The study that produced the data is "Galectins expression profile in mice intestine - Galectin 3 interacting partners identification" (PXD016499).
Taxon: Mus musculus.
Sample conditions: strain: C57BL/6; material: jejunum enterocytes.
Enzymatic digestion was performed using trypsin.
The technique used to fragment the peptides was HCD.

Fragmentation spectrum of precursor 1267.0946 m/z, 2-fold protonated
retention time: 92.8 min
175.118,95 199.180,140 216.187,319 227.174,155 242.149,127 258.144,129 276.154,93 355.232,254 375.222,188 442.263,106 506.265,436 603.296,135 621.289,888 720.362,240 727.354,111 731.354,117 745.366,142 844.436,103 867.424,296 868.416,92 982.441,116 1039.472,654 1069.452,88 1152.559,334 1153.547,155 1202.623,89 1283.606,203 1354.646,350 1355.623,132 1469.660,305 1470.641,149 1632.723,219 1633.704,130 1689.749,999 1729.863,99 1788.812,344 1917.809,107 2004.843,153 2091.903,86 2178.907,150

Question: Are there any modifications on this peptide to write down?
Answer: Yes, the peptide carries deamidation on N19.

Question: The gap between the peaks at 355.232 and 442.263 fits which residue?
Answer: The distance between the peaks is 87.031, which fits the residue mass of serine (S), 87.032.

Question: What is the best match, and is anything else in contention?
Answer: ILQSSSEVGYDAMLGDFVN[+0.9840]MVEK
Probability: 0.99

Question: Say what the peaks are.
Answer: 199.180 (a2) | 227.174 (b2) | 242.149 (internal LQ) | 258.144 (y2-H2O) | 276.154 (y2) | 355.232 (b3) | 375.222 (y3) | 442.263 (b4) | 506.265 (y4) | 621.289 (y5) | 720.362 (y6) | 727.354 (b7-H2O) | 745.366 (b7) | 844.436 (b8) | 867.424 (y7) | 982.441 (y8) | 1039.472 (y9) | 1152.559 (y10) | 1283.606 (y11) | 1354.646 (y12) | 1469.660 (y13) | 1632.723 (y14) | 1689.749 (y15) | 1788.812 (y16) | 2091.903 (y19)

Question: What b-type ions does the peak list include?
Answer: b2, b3, b4, b7 and b8.

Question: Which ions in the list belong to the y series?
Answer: y2, y3, y4, y5, y6, y7, y8, y9, y10, y11, y12, y13, y14, y15, y16 and y19.

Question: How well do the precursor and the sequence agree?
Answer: Error -0.7 ppm vs. calculated m/z 1267.0955.